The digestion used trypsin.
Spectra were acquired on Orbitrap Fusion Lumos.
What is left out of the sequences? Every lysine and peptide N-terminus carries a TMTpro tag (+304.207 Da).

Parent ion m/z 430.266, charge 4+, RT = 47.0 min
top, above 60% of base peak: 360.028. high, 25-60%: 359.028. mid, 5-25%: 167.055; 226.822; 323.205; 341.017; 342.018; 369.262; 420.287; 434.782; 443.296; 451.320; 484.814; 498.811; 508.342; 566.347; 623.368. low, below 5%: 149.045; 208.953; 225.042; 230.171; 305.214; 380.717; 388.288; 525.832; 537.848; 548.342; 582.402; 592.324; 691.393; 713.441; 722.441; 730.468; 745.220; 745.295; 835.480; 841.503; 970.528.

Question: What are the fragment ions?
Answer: 434.782 (b2++) | 369.262 (b1++) | 498.811 (b3++) | 451.320 (y1) | 623.368 (y3) | 566.347 (y2) | 305.214 (intact tag) | 722.441 (y4) | 548.342 (b4++)

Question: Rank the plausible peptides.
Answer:
1) KMQVGDK, 0.99

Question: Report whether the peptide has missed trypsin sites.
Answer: 1; cleavage was missed after K1.

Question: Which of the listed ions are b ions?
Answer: b1, b2, b3 and b4.

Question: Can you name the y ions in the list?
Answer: y1, y2, y3 and y4.

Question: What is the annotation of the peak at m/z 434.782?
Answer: The ion observed at m/z 434.782 is b2++. It represents the first 2 residues (KM), charge 2+.